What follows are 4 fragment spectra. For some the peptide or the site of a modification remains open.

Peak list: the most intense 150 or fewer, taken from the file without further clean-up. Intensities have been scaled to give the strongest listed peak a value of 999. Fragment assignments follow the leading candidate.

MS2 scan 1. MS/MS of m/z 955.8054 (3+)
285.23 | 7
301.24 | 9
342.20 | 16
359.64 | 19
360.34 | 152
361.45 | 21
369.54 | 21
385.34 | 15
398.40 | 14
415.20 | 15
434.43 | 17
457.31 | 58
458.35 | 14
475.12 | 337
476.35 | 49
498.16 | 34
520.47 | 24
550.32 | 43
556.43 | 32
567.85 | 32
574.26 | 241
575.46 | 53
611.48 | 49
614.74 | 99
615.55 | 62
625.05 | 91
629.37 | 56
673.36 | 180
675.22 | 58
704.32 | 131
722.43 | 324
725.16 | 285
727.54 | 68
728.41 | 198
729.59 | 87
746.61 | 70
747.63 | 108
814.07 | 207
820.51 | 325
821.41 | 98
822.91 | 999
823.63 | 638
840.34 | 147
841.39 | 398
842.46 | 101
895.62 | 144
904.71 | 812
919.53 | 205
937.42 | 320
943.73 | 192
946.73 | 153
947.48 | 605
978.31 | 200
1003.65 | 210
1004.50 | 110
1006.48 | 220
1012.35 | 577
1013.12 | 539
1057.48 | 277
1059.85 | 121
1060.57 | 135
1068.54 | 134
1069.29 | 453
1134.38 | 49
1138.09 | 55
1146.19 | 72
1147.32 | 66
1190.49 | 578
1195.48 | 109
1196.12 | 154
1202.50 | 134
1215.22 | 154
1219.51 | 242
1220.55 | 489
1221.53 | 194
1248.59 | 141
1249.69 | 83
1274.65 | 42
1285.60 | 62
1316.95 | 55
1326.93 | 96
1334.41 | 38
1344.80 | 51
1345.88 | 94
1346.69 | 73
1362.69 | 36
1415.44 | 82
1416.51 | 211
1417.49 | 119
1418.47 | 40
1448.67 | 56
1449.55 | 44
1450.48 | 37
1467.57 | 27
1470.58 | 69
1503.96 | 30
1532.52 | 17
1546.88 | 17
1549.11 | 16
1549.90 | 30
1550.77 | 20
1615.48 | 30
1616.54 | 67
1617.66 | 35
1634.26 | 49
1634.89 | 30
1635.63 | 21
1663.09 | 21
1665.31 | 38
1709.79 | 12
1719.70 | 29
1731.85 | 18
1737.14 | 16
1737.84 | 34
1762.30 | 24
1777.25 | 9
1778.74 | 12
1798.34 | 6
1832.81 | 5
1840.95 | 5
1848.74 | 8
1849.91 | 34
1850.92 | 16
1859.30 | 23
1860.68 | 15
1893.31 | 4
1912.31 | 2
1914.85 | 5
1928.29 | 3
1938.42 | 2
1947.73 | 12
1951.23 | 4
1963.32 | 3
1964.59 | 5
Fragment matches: y3 360.34, y4 475.12, y5 574.26, y6 673.36, y7 820.51, y8 919.53, y9 1006.48, y10 1134.38, y10²⁺ 567.85, y11 1248.59, y11²⁺ 625.05, y13 1448.67, y13²⁺ 725.16, y15²⁺ 822.91, y16²⁺ 904.71, y18²⁺ 1012.35, y19²⁺ 1069.29, y24²⁺ 1326.93, b6 629.37, b7 728.41, b8 841.39, b10 1057.48, b11 1220.55, b13 1416.51, b21²⁺ 1146.19, b25²⁺ 1345.88, y15-H2O²⁺ 814.07, y16-H2O²⁺ 895.62, y18-H2O²⁺ 1003.65, b11-H2O 1202.50, b22²⁺ or y22-H2O²⁺ 1195.48, y3 13C 361.45, b7 13C 729.59, y7 13C 821.41, b8 13C 842.46, b11 13C 1221.53, y11 13C 1249.69, b13 13C 1417.49, y13 13C 1449.55
Peptide: VIEDDGVISEYPVSLNQSVM(ox)VVDGQR at M+1 (0.99)
Intensity explained: 54%; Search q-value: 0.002; Protein match: DNA-directed RNA polymerase subunit beta' (rpoC2, B1XHW1); Observed mass: 2864.394 Da (M+1 peak)

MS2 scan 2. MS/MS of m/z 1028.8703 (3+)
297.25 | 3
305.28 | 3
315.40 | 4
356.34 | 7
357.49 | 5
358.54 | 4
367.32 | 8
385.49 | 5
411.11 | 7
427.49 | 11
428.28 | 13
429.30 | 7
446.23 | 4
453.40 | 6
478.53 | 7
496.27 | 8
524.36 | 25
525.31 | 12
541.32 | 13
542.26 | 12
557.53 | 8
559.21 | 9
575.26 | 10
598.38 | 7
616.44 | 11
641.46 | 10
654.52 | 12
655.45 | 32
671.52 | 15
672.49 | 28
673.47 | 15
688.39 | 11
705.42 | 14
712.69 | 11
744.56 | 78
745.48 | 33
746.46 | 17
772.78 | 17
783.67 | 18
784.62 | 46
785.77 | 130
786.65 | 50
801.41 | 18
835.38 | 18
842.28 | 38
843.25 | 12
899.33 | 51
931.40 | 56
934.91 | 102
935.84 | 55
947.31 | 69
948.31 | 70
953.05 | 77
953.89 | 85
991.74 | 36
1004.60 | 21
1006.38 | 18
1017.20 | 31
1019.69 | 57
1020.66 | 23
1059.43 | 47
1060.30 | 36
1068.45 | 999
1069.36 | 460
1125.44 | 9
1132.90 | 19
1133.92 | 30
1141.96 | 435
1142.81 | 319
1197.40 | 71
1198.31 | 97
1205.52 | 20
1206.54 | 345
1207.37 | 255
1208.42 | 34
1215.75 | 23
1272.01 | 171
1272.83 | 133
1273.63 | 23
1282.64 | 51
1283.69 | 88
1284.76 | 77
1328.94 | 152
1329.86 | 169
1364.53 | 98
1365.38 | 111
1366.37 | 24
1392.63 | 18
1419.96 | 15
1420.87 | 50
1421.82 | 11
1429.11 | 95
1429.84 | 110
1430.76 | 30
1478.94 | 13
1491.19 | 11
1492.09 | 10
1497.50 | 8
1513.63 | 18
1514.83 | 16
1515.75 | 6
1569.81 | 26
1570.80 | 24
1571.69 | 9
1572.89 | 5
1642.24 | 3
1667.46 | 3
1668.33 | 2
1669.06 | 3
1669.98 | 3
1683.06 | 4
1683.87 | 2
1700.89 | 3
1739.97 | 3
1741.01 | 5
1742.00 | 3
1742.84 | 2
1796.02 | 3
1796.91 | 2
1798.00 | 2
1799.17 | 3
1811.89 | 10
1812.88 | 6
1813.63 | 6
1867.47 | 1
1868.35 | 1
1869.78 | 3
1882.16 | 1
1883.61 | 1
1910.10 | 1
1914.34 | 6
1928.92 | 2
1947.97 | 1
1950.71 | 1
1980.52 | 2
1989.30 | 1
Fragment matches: y7 744.56, y14 1569.81, y14²⁺ 785.77, y16²⁺ 899.33, y17²⁺ 934.91, y18²⁺ 991.74, y20²⁺ 1068.45, y21²⁺ 1141.96, y22²⁺ 1206.54, y23²⁺ 1272.01, y24²⁺ 1328.94, y25²⁺ 1364.53, y26²⁺ 1429.11, b6 672.49, b8 948.31, b11 1215.75, b8-NH3 931.40, b6 13C 673.47, y7 13C 745.48, y14 13C 1570.80
Peptide: LIEANMEFPGLAN(deam)IPSHLEFDKPTLTGK at M+1 (0.60); or LIEANMEFPGLANIPSHLEFDKPTLTGK at M+2 (0.30)
The extra dalton could be deamidation or an isotope peak.
Protein match: Small ribosomal subunit protein uS4 (rpsD, B1XI84); Observed mass: 3083.589 Da (M+1 peak)

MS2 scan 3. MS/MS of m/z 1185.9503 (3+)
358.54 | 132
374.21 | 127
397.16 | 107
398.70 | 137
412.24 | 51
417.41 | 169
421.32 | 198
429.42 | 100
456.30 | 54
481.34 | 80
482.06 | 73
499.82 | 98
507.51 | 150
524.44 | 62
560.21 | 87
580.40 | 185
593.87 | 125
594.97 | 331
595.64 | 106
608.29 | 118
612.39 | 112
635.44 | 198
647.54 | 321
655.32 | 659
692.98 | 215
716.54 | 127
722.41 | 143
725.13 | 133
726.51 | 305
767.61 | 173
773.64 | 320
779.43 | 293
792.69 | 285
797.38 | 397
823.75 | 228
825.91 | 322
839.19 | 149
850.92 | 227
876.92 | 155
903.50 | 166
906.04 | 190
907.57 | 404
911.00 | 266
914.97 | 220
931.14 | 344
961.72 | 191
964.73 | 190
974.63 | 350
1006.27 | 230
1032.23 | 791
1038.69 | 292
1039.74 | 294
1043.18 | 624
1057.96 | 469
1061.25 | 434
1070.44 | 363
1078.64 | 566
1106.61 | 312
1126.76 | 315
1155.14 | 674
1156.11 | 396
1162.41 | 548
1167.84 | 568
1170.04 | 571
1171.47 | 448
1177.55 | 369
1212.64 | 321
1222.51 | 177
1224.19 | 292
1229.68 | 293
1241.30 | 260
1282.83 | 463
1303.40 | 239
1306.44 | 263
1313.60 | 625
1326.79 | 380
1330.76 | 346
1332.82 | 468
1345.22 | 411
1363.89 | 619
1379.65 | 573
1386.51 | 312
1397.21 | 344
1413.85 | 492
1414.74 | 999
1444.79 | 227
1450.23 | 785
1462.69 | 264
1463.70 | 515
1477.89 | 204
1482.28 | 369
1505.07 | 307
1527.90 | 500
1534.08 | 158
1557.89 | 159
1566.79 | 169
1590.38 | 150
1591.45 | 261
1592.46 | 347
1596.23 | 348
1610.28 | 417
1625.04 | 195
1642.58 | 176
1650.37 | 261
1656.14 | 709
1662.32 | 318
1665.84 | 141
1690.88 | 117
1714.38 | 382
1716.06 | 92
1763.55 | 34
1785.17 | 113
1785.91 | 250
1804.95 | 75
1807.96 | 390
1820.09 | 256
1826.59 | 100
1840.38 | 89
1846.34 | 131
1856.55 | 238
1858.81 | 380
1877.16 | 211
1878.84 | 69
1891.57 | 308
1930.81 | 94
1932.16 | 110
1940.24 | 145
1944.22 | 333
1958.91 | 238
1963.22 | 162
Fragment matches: y4 429.42, y6 655.32, y7 726.51, y8 797.38, y15 1462.69, y22²⁺ 1039.74, y34²⁺ 1610.28, b14 1313.60, b18 1763.55, b29²⁺ 1379.65, b30²⁺ 1414.74, b31²⁺ 1450.23, b35²⁺ 1656.14, y4-NH3 412.24, y8-H2O 779.43, y15-H2O 1444.79, y16²⁺ or b16²⁺ 767.61
Peptide: GYDPVQQAAIAAGAYGMVISGAGPTLLALAAPENAPK at M+2 (0.90)
Intensity explained: 19%; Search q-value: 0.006; Protein match: Homoserine kinase (thrB, B1XLE7); Observed mass: 3554.829 Da (M+2 peak)

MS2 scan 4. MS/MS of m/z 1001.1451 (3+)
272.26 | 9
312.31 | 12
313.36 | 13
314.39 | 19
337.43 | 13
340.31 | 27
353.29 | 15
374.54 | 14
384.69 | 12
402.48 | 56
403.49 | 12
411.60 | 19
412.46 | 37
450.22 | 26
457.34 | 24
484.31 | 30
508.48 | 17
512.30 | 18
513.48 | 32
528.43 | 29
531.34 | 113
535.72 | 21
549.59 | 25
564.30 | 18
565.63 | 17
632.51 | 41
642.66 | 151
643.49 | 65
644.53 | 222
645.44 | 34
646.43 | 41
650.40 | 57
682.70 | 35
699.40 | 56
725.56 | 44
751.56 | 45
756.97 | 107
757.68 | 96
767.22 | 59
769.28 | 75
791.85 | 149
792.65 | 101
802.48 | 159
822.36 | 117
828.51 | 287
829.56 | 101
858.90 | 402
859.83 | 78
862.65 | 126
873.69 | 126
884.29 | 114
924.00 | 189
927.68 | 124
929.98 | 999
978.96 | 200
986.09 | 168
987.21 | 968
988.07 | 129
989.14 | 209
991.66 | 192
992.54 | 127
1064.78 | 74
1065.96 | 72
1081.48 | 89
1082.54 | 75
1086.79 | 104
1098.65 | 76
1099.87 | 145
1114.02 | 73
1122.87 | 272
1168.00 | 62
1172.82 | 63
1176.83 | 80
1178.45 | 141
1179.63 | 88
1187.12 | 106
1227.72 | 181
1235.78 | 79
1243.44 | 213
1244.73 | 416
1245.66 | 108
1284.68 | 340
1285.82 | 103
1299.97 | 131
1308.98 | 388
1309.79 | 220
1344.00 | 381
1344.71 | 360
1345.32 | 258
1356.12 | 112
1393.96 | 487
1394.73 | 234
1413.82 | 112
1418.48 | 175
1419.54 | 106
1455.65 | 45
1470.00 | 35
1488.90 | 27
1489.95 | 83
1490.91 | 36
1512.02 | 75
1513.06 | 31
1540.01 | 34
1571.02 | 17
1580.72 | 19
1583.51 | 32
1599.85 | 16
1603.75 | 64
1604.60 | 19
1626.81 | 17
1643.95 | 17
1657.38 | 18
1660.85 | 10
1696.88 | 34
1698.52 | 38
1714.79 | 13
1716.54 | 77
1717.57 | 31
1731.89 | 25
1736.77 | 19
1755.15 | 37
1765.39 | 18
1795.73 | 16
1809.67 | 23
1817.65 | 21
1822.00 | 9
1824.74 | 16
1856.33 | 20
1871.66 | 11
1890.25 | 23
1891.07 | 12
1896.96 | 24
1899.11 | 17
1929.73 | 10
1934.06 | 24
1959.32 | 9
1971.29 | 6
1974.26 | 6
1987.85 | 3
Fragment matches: y4 531.34, y5 644.53, y7 828.51, y8 927.68, y9²⁺ 528.43, y11 1227.72, y12 1284.68, y13²⁺ 699.40, y15²⁺ 791.85, y17²⁺ 884.29, b7 822.36, b13 1418.48, b15 1603.75, b15²⁺ 802.48, b16²⁺ 858.90, b21²⁺ 1086.79, b22²⁺ 1122.87, b24²⁺ 1235.78, b25²⁺ 1299.97, b27²⁺ 1413.82, y5 13C 645.44, y7 13C 829.56, y12 13C 1285.82, b13 13C 1419.54, b15 13C 1604.60
Peptide: C(cam)DDC(cam)VGDAVNQAIANLGN(deam)GQVALLENLR at M+1 (0.85)
Intensity explained: 26%; Protein match: Phosphoglycerate kinase (pgk, B1XNQ1); Observed mass: 3000.413 Da (M+1 peak)

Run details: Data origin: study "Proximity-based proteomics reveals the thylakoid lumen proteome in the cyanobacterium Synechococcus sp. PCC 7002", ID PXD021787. Organisms in this study: Synechococcus sp. and Picosynechococcus sp. PCC 7002. The peptides result from digestion with trypsin. What were the spectra measured on? Q Exactive HF-X. Fragment masses are of low resolution, good to about 0.5 m/z.